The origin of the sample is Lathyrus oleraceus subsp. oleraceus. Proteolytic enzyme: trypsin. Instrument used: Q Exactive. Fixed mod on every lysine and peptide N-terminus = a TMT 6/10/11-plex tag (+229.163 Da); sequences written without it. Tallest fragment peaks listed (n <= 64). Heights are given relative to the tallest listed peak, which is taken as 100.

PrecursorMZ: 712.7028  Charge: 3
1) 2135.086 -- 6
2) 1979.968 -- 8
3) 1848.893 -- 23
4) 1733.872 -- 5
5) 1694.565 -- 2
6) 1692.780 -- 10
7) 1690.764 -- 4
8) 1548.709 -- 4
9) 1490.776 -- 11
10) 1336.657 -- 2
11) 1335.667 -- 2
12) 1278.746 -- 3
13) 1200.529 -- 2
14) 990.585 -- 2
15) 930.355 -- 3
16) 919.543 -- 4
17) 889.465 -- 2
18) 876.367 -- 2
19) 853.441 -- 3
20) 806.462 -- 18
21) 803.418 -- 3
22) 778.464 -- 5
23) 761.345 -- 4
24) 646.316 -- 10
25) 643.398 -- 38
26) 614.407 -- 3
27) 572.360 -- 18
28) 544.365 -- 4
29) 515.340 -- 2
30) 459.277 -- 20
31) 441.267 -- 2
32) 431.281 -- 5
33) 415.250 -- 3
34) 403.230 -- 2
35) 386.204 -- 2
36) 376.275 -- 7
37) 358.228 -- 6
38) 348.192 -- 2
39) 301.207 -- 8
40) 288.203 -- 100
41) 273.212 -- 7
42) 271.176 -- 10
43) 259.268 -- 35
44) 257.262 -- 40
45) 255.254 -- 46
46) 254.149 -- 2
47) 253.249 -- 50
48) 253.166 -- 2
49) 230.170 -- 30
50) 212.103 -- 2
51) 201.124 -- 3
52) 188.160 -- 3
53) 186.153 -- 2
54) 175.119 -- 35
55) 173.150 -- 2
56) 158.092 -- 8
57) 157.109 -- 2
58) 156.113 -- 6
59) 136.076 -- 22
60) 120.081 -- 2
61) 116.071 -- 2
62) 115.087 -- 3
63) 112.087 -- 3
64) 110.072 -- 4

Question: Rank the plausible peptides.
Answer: AGTIAYLANRDDNEDLR
How sure: 99%

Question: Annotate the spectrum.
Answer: 175.119 y1, 288.203 y2, 403.230 y3, 646.316 y5, 761.345 y6, 876.367 y7, 301.207 b1, 358.228 b2, 459.277 b3, 572.360 b4, 643.398 b5, 806.462 b6, 919.543 b7, 990.585 b8, 1490.776 b12, 1733.872 b14, 1848.893 b15, 157.109 y1-H2O, 158.092 y1-NH3, 271.176 y2-NH3, 386.204 y3-NH3, 1200.529 y10-NH3, 441.267 b3-H2O, 273.212 a1, 431.281 a3, 544.365 a4, 778.464 a6, 348.192 internal IAY, 112.087 imm(R-NH3), 136.076 imm(Y), 230.170 whole tag

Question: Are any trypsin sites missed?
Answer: Yes: after R10 (1 in all).